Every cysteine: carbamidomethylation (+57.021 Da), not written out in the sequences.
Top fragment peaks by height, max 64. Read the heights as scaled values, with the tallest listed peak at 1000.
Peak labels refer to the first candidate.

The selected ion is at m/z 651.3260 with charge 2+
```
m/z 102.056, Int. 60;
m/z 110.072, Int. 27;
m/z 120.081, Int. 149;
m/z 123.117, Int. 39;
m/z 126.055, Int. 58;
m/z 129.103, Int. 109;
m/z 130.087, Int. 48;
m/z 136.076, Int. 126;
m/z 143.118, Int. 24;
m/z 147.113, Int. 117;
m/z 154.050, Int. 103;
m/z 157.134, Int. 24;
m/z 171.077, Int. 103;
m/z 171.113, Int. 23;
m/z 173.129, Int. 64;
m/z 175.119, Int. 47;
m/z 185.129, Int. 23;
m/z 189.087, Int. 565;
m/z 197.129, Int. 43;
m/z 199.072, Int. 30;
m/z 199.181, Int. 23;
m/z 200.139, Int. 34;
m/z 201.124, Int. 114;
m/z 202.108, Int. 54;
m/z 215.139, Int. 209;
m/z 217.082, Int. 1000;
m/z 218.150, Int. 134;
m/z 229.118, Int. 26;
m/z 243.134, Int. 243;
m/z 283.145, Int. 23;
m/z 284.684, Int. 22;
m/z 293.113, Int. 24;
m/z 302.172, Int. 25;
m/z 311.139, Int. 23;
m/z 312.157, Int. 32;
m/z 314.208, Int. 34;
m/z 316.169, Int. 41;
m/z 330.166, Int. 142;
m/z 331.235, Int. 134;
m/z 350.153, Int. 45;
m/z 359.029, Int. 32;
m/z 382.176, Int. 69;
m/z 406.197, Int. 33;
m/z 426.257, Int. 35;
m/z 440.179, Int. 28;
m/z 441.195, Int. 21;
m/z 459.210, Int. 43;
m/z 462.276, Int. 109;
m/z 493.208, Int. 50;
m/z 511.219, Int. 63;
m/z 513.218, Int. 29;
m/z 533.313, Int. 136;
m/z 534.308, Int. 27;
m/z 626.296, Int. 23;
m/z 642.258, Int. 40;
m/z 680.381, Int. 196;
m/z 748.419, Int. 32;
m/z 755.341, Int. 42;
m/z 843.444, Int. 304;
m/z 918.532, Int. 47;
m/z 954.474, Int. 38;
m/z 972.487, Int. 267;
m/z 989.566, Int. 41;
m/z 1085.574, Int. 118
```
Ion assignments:
y1 +K	147.113
y2 +A	218.150
y3 +L	331.235
y4 +M	462.276
y5 +A	533.313
y6 +F	680.381
y7 +Y	843.444
y8 +E	972.487
y9 +I	1085.574
b2 +SE	217.082
b3 +I	330.166
b4 +E	459.210
y1-H2O	129.103
y1-NH3	130.087
y2-H2O	200.139
y2-NH3	201.124
y3-NH3	314.208
y8-H2O	954.474
b2-H2O	199.072
b3-H2O	312.157
b4-H2O	441.195
a2	189.087
a3	302.172
int LA-CO	157.134
int LA	185.129
int EI-CO	215.139
int EI	243.134
int YF-CO	283.145
int EY	293.113
int YF	311.139
int AML	316.169
int FAM	350.153
int YFA	382.176
int IEY	406.197
int EYF	440.179
int EYFA	511.219
int YFAM	513.218
immonium E	102.056
immonium F	120.081
immonium Y	136.076
Possible peptides:
1. SEIEYFAMLAK (99%)
Mods: none
Calculated mass: 1300.6373 Da
Matched intensity: 83%
Backbone bonds with an ion: 9 of 10
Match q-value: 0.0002
Protein: Ribosomal protein rpl30 (Esi_0043_0146, D8LN84)
Residues: 58-68
Organism: Ectocarpus siliculosus
Measured neutral mass: 1300.637 Da

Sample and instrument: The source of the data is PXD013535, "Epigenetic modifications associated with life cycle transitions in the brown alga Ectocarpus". The analysed material came from Ectocarpus siliculosus. Conditions of this sample: strain: Ec32; material: histones from isolated nuclei; extract: acid-extracted histones, SDS-PAGE gel band, protease digest. The protease used was trypsin. For these measurements the instrument was Q Exactive HF-X and fragmentation was done by HCD.